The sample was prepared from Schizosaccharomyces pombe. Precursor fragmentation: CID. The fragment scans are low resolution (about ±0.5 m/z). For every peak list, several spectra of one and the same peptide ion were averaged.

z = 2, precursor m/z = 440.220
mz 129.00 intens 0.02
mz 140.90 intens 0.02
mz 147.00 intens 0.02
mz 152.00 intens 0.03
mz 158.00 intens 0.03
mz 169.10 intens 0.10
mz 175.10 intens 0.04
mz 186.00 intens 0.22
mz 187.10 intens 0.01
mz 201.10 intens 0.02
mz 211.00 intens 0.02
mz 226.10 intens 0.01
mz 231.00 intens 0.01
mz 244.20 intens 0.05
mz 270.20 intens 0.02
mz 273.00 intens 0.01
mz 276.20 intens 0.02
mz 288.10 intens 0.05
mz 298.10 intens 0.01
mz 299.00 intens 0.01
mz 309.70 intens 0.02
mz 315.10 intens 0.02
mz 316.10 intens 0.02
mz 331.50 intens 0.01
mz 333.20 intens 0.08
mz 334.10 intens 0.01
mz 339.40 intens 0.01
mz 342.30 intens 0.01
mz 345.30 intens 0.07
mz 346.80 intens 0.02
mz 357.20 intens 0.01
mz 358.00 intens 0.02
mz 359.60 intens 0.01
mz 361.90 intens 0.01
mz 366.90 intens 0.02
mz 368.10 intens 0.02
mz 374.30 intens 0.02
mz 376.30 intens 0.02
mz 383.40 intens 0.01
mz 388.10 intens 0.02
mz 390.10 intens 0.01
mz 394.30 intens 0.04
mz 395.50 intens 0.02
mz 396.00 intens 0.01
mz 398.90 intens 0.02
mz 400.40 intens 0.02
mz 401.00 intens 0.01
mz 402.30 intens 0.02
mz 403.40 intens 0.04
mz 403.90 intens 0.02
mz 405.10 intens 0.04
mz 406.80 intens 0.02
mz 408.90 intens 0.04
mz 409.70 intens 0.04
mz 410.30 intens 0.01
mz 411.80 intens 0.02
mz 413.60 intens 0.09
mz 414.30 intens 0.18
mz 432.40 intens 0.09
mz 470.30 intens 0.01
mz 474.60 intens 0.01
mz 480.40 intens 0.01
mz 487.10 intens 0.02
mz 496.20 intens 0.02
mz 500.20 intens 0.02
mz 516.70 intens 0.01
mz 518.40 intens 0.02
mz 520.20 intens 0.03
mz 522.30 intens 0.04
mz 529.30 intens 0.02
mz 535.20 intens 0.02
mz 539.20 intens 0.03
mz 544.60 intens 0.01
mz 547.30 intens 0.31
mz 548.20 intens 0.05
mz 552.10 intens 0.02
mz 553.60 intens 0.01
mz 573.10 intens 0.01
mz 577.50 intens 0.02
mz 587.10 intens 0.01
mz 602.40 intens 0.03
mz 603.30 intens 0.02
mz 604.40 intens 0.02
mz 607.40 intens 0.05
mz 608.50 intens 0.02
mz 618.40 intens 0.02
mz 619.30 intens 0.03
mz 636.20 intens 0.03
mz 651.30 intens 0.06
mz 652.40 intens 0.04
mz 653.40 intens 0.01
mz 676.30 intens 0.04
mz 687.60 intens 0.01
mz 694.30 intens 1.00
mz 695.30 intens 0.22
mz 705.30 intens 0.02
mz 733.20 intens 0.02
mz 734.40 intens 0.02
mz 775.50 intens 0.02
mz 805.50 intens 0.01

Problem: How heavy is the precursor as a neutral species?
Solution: In daltons, 878.425, from (m/z − 1.00728) × 2.

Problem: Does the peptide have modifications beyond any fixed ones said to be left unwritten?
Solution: No, there is none to report.

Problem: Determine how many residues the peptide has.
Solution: Its length is 8 residues.

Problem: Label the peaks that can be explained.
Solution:
m/z 169.10: b2-NH3
m/z 175.10: y1
m/z 186.00: b2
m/z 270.20: y2-H2O
m/z 288.10: y2
m/z 316.10: b3-NH3
m/z 333.20: b3
m/z 345.30: y3
m/z 414.30: y4-H2O
m/z 432.40: y4
m/z 547.30: y5
m/z 548.20: y5 M+1
m/z 676.30: y6-H2O
m/z 694.30: y6
m/z 695.30: y6 M+1

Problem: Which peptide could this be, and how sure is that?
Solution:
1. GQFDSGLR, probability 0.99

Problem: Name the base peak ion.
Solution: m/z 694.30 represents y6, namely the last 6 residues (FDSGLR), charge 1+.